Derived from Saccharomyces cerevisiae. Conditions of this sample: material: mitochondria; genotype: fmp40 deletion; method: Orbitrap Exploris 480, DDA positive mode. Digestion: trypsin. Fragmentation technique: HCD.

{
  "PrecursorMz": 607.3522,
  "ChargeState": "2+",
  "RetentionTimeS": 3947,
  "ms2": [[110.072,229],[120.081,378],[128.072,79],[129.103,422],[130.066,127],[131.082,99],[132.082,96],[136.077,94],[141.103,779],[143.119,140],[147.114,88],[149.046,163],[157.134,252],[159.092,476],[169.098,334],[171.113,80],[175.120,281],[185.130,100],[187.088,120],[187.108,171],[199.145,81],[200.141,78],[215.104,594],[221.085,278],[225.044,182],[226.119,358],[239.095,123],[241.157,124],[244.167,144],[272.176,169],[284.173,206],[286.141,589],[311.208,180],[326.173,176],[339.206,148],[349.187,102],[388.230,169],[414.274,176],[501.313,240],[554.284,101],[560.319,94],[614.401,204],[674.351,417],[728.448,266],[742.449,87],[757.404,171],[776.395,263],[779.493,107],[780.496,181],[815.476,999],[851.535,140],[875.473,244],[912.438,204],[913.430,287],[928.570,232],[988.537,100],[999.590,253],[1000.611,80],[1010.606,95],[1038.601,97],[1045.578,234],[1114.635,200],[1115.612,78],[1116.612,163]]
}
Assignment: VDALSNLLNVR (almost certain, 99%)
Molecular formula: C52H92N16O17
Error: +5.9 ppm
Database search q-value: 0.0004
Source protein: 2-isopropylmalate synthase (LEU4, P06208)
Location: 522-532
Organism: Saccharomyces cerevisiae
Observed mass: 1212.690 Da
Termini: one end was not made by the enzyme
Residues the ladder does not order: N9-V10
What each peak is:
y7+ 815.48
b2+ 215.10
b3+ 286.14
y1+ 175.12
y6+ 728.45
y9+ 999.59
y4+ 501.31
y8+ 928.57
y5+ 614.40
y10+ 1114.64
a2+ 187.11
y3+ 388.23